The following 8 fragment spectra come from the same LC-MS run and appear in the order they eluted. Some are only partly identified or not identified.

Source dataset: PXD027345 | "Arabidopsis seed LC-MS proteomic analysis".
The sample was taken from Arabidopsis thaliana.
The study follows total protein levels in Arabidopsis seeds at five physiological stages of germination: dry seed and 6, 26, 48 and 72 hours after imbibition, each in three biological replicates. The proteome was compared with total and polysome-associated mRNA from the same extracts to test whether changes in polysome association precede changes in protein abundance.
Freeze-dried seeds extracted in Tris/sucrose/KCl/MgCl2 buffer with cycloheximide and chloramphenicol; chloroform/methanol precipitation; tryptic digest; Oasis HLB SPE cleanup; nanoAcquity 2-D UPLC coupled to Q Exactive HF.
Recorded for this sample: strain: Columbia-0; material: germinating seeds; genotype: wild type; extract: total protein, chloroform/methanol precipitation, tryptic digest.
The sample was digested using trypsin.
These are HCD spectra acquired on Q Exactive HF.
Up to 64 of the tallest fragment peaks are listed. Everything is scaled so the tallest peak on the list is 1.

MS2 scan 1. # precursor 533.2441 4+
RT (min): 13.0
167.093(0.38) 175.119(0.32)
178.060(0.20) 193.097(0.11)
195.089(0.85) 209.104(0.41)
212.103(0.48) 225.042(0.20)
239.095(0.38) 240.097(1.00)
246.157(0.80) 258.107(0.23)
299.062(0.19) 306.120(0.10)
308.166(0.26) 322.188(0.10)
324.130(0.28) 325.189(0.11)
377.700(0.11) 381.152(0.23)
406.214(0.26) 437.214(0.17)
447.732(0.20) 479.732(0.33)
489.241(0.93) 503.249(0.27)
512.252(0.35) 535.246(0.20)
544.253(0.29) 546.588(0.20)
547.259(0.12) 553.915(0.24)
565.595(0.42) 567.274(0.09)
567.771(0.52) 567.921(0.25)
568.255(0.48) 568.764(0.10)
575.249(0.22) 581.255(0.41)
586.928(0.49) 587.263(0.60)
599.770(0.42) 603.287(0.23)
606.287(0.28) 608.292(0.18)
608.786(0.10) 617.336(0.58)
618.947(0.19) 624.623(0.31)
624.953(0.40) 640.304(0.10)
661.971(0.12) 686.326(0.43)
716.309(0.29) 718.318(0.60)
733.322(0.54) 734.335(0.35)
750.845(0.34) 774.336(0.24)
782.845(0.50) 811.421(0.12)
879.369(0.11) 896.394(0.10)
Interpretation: EQLGHEGYQEM(ox)GHKGGEAR isolated at M+1
Estimated probability: 99%
Mods: oxidation on M11
Backbone bonds with an ion: 14 of 18
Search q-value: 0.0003
Interpreted peaks: 175.119 (y1); 246.157 (y2); 489.241 (y5); 617.336 (y6); 377.700 (y7^2); 811.421 (y8); 406.214 (y8^2); 479.732 (y9^2); 544.253 (y10^2); 608.292 (y11^2); 718.318 (y13^2); 782.845 (y14^2); 567.921 (y15^3); 586.928 (y16^3); 624.623 (y17^3); 258.107 (b2); 447.732 (y9-CH4SO^2); 512.252 (y10-CH4SO^2); 535.246 (y10-H2O^2); 599.770 (y11-NH3^2); 686.326 (y13-CH4SO^2); 750.845 (y14-CH4SO^2); 774.336 (y14-NH3^2); 240.097 (b2-H2O); 547.259 (b5-H2O); 733.322 (b7-H2O); 896.394 (b8-H2O); 167.093 (int(GH-CO)); 195.089 (int(GH)); 306.120 (int(GHE-H2O)); 324.130 (int(GHE)); 381.152 (int(GHEG)); 437.214 (int(LGHE)); 568.255 (y15^3+i); 587.263 (y16^3+i); 624.953 (y17^3+i)

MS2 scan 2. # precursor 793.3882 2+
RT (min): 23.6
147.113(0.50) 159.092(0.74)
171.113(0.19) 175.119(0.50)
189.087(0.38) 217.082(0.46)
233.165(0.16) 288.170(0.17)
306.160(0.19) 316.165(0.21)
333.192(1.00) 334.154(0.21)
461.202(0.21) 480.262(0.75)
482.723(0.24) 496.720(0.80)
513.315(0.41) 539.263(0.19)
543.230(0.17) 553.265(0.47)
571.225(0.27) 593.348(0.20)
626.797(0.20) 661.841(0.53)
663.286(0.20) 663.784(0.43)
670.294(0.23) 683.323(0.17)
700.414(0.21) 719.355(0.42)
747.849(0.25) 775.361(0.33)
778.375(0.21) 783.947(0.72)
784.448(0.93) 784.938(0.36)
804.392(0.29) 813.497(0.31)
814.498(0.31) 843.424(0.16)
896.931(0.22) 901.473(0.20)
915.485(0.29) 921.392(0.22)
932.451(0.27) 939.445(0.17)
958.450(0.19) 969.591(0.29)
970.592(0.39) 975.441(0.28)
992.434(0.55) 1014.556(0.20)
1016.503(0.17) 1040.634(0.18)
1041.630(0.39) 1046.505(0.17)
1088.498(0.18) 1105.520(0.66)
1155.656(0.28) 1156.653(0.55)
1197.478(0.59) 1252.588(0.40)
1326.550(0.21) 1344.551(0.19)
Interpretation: FN(deam)GGGHVNHAIFWK isolated at M+1
Estimated probability: 55%
Interpreted peaks: 147.113 (y1); 333.192 (y2); 480.262 (y3); 593.348 (y4); 915.485 (y7); 1014.556 (y8); 661.841 (y12^2); 719.355 (y13^2); 571.225 (b6); 670.294 (b7); 921.392 (b9); 461.202 (b9^2); 992.434 (b10); 496.720 (b10^2); 1105.520 (b11); 553.265 (b11^2); 1252.588 (b12); 626.797 (b12^2); 316.165 (y2-NH3); 1088.498 (b11-NH3); 543.230 (a6); 306.160 (int(FW-CO)); 334.154 (int(FW)); 159.092 (imm W)

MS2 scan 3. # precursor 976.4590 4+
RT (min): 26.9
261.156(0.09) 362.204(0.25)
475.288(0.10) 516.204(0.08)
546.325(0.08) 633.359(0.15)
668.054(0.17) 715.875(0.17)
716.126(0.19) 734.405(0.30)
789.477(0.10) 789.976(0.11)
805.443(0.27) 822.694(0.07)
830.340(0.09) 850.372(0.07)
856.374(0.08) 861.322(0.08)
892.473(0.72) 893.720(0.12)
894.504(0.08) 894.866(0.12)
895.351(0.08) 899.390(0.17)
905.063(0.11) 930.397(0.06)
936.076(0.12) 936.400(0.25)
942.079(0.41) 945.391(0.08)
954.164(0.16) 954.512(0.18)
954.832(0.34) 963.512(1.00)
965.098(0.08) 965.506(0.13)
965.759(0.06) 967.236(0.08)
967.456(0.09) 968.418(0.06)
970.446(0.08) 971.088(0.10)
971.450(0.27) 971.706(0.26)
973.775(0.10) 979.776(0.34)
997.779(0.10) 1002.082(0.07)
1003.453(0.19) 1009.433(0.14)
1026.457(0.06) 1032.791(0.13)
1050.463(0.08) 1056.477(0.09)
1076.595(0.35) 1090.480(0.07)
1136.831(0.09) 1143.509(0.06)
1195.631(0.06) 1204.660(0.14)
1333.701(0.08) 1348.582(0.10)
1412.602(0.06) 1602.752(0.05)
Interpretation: ERDDSEETKDESTHETKPSTYTEQLASATSAITNK isolated at M+3
Estimated probability: 99%
Mods: none
Backbone bonds with an ion: 20 of 34
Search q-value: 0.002
Interpreted peaks: 261.156 (y2); 362.204 (y3); 475.288 (y4); 546.325 (y5); 633.359 (y6); 734.405 (y7); 805.443 (y8); 892.473 (y9); 963.512 (y10); 1076.595 (y11); 1204.660 (y12); 1333.701 (y13); 516.204 (b4); 861.322 (b7); 1090.480 (b9); 830.340 (b14^2); 894.866 (b15^2); 945.391 (b16^2); 1009.433 (b17^2); 822.694 (b21^3); 856.374 (b22^3); 1348.582 (b23^2); 899.390 (b23^3); 1412.602 (b24^2); 942.079 (b24^3); 979.776 (b25^3); 1003.453 (b26^3); 971.450 (precursor-NH3^4); 971.706 (precursor-NH3^4+i)

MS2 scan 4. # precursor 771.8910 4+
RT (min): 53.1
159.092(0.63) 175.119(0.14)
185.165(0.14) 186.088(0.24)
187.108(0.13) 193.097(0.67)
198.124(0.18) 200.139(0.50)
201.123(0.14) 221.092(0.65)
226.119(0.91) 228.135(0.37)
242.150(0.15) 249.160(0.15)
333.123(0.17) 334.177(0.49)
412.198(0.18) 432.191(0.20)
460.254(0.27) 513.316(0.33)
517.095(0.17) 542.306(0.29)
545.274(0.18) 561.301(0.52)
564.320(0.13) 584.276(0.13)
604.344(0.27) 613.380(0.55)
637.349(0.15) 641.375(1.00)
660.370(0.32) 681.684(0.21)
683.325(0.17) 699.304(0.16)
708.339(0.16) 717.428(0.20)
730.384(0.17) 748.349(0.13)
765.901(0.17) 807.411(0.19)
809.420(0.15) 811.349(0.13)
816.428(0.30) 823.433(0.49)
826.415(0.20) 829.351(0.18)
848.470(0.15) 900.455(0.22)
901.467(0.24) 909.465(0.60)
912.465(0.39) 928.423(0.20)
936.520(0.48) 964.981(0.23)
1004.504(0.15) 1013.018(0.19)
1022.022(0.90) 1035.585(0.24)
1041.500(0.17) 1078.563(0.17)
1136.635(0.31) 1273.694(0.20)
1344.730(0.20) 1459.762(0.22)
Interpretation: GYLYSGGMVLPQWTAN(deam)AHTVLYVTGGQAK isolated at M+1
Estimated probability: 90%
Mods: deamidation on N16
Backbone bonds with an ion: 19 of 28
Interpreted peaks: 460.254 (y5); 561.301 (y6); 660.370 (y7); 823.433 (y8); 936.520 (y9); 1035.585 (y10); 1136.635 (y11); 1273.694 (y12); 637.349 (y12^2); 1344.730 (y13); 1459.762 (y14); 730.384 (y14^2); 765.901 (y15^2); 816.428 (y16^2); 909.465 (y17^2); 1022.022 (y19^2); 681.684 (y19^3); 1078.563 (y20^2); 221.092 (b2); 334.177 (b3); 584.276 (b5); 829.351 (b8); 928.423 (b9); 1041.500 (b10); 200.139 (y2-H2O); 201.123 (y2-NH3); 807.411 (y16-H2O^2); 900.455 (y17-H2O^2); 964.981 (y18-NH3^2); 1013.018 (y19-H2O^2); 811.349 (b8-H2O); 193.097 (a2); 186.088 (int(GQ)); 198.124 (int(PQ-CO)); 226.119 (int(PQ)); 333.123 (int(SGGM)); 412.198 (int(PQW)); 159.092 (imm W)

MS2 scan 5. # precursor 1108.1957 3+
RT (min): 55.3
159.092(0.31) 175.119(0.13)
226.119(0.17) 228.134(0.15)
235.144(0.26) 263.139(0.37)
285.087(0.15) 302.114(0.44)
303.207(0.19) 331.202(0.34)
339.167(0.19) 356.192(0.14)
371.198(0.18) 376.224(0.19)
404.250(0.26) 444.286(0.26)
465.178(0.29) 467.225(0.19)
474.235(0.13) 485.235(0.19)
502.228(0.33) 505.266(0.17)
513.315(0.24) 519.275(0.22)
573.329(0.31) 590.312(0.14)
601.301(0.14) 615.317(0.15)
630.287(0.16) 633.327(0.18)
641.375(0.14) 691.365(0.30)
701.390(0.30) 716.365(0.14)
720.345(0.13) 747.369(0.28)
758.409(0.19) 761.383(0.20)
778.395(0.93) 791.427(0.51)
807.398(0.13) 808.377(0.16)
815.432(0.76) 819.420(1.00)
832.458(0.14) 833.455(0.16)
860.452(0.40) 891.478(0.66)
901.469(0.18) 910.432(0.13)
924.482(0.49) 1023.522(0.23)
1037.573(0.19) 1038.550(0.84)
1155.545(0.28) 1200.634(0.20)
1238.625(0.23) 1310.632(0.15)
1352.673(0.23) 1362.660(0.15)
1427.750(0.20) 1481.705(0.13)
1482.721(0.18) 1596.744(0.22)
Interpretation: WDYFTINKSPWSSLDENEAFLSTADSAVK isolated at M+1
Estimated probability: 98%
Mods: none
Backbone bonds with an ion: 14 of 28
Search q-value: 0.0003
Interpreted peaks: 404.250 (y4); 519.275 (y5); 590.312 (y6); 691.365 (y7); 778.395 (y8); 891.478 (y9); 1038.550 (y10); 1238.625 (y12); 1352.673 (y13); 1481.705 (y14); 1596.744 (y15); 302.114 (b2); 465.178 (b3); 1155.545 (b9); 808.377 (b6-H2O); 474.235 (int(WSSL)); 159.092 (imm W)

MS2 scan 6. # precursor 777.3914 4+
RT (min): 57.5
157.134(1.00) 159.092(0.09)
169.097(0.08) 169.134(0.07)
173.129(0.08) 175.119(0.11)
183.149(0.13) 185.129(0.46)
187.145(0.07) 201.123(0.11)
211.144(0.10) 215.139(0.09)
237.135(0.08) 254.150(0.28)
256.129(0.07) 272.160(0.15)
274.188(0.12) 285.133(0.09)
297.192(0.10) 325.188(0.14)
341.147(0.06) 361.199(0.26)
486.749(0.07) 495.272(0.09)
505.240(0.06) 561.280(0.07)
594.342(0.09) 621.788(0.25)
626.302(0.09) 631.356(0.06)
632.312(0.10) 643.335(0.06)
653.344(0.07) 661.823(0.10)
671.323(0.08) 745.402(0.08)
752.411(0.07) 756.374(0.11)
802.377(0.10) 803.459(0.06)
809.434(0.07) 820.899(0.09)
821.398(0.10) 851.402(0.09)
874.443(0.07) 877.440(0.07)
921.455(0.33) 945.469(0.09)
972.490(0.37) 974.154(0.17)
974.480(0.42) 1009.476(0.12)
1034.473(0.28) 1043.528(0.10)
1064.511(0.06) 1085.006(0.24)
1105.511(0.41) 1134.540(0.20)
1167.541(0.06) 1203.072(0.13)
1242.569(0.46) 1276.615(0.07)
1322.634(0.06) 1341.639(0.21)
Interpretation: ALSAPIFHVNADDIEAVVHAC(cam)ELAAEWR isolated at M+2
Estimated probability: 99%
Mods: carbamidomethylation on C21
Backbone bonds with an ion: 20 of 27
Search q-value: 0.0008
Interpreted peaks: 175.119 (y1); 361.199 (y2); 561.280 (y4); 632.312 (y5); 745.402 (y6); 874.443 (y7); 1034.473 (y8); 1105.511 (y9); 1242.569 (y10); 621.788 (y10^2); 1341.639 (y11); 671.323 (y11^2); 756.374 (y13^2); 820.899 (y14^2); 877.440 (y15^2); 1085.006 (y19^2); 1134.540 (y20^2); 1203.072 (y21^2); 802.377 (y21^3); 1276.615 (y22^2); 851.402 (y22^3); 921.455 (y24^3); 185.129 (b2); 272.160 (b3); 254.150 (b3-H2O); 325.188 (b4-H2O); 157.134 (a2); 169.097 (int(AP)); 173.129 (int(LS-CO)); 183.149 (int(PI-CO)); 201.123 (int(LS)); 211.144 (int(PI)); 237.135 (int(HV)); 256.129 (int(SAP)); 285.133 (int(FH)); 495.272 (int(PIFH)); 594.342 (int(PIFHV)); 159.092 (imm W); 821.398 (y14^2+i)

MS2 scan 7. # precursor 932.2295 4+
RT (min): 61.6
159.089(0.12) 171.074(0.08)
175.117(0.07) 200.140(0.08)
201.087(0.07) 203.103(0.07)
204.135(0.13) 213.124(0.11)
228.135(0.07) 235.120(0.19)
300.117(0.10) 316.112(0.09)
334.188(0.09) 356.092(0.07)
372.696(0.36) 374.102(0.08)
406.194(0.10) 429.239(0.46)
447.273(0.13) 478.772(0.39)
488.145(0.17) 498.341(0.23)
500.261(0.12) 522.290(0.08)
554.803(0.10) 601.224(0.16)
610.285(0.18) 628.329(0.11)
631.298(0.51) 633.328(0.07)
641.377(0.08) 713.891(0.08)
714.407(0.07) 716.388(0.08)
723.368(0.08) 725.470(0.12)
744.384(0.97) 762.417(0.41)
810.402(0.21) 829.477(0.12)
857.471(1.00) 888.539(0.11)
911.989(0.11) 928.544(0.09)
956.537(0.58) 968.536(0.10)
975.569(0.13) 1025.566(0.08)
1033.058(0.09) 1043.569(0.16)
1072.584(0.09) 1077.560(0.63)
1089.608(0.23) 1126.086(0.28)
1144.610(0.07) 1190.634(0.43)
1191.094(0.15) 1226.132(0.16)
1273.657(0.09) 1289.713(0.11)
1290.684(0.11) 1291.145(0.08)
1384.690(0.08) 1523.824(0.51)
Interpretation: RSGGAAMLLVSTEAEGEELLADPHVLPAVSLGFSDGK isolated at M+2
Estimated probability: 99%
Mods: none
Backbone bonds with an ion: 22 of 36
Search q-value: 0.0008
Interpreted peaks: 204.135 (y2); 406.194 (y4); 610.285 (y6); 723.368 (y7); 810.402 (y8); 1077.560 (y11); 1190.634 (y12); 1289.713 (y13); 713.891 (y14^2); 1523.824 (y15); 762.417 (y15^2); 911.989 (y18^2); 968.536 (y19^2); 1033.058 (y20^2); 1126.086 (y22^2); 1226.132 (y24^2); 1384.690 (y27^2); 500.261 (b6); 631.298 (b7); 744.384 (b8); 372.696 (b8^2); 857.471 (b9); 429.239 (b9^2); 956.537 (b10); 478.772 (b10^2); 1043.569 (b11); 522.290 (b11^2); 1144.610 (b12); 1273.657 (b13); 1025.566 (b11-H2O); 628.329 (b13-H2O^2); 716.388 (a8); 829.477 (a9); 928.544 (a10); 201.087 (int(EA)); 235.120 (int(PH)); 316.112 (int(EGE)); 334.188 (int(PHV)); 447.273 (int(PHVL))

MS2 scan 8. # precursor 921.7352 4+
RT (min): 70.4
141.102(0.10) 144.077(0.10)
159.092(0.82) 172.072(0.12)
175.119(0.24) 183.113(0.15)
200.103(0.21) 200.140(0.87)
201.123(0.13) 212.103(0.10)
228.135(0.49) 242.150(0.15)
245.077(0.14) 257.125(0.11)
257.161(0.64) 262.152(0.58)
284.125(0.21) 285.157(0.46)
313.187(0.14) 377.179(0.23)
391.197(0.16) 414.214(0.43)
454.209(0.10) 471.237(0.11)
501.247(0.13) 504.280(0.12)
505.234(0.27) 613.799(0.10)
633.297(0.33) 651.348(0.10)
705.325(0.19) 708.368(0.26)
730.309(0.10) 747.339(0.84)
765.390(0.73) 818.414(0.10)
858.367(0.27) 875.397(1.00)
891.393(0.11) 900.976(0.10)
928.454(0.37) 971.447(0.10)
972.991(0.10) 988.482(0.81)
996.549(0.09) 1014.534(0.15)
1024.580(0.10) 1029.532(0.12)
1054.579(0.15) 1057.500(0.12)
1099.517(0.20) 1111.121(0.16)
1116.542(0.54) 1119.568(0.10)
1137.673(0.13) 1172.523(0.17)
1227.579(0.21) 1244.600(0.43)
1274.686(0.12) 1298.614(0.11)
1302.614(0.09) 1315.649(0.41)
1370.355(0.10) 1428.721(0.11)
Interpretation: NLWSGFDAQVIAQALK(cm)IDVQLAQQLQNQQDSR
Estimated probability: 60%
Interpreted peaks: 175.119 (y1); 262.152 (y2); 377.179 (y3); 505.234 (y4); 633.297 (y5); 747.339 (y6); 875.397 (y7); 988.482 (y8); 1116.542 (y9); 1244.600 (y10); 1428.721 (y12); 228.135 (b2); 414.214 (b3); 501.247 (b4); 891.393 (b8); 900.976 (b16^2); 730.309 (y6-NH3); 858.367 (y7-NH3); 971.447 (y8-NH3); 1099.517 (y9-NH3); 1227.579 (y10-NH3); 613.799 (y10-H2O^2); 1298.614 (y11-NH3); 1274.686 (y22-H2O^2); 200.140 (a2); 200.103 (int(AQ)); 242.150 (int(QL)); 257.125 (int(QQ)); 313.187 (int(IAQ)); 159.092 (imm W)